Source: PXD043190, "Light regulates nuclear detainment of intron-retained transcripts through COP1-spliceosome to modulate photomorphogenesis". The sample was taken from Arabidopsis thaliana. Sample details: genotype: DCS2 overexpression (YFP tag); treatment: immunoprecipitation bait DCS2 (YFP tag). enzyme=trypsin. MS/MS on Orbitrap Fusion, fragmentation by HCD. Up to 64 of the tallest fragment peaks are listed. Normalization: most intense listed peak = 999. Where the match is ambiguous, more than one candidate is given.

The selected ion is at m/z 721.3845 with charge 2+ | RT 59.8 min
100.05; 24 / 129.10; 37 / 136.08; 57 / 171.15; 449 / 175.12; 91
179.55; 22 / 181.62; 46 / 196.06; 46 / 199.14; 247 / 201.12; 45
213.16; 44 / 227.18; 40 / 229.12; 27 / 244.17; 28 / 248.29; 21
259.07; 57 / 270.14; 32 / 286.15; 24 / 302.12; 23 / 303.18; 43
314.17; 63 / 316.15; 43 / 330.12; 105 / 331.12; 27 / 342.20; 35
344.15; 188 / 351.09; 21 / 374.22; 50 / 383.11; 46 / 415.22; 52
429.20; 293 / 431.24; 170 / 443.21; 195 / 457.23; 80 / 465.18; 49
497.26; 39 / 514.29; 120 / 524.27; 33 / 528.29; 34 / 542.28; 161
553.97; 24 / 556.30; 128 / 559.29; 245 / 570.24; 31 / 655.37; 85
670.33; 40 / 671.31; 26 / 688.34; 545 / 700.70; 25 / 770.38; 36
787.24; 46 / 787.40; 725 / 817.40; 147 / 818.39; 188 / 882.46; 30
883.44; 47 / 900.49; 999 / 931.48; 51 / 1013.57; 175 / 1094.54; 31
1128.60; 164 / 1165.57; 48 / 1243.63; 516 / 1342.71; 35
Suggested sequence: VVDDILVEQGAQR
Certainty: 0.99
Could also be: n/a
Elemental formula: C61H104N18O22
Calculated mass: 1440.7573 Da
Share of listed intensity explained: 78%
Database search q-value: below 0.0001
Precursor neutral mass: 1440.754 Da
Order taken from the database: none
Labelled peaks: 171.15 a2; 175.12 y1; 199.14 b2; 201.12 int. DI-CO; 213.16 int. LV; 227.18 int. IL; 229.12 int. DI; 286.15 y2-NH3; 303.18 y2; 314.17 b3; 342.20 int. DIL; 344.15 int. DDI; 374.22 y3; 429.20 b4; 431.24 y4; 443.21 int. VDDI; 457.23 int. DDIL; 514.29 a5; 524.27 b5-H2O; 542.28 b5; 559.29 y5; 655.37 b6; 671.31 y6-NH3; 688.34 y6; 770.38 y7-NH3; 787.40 y7; 900.49 y8; 1013.57 y9; 1128.60 y10; 1243.63 y11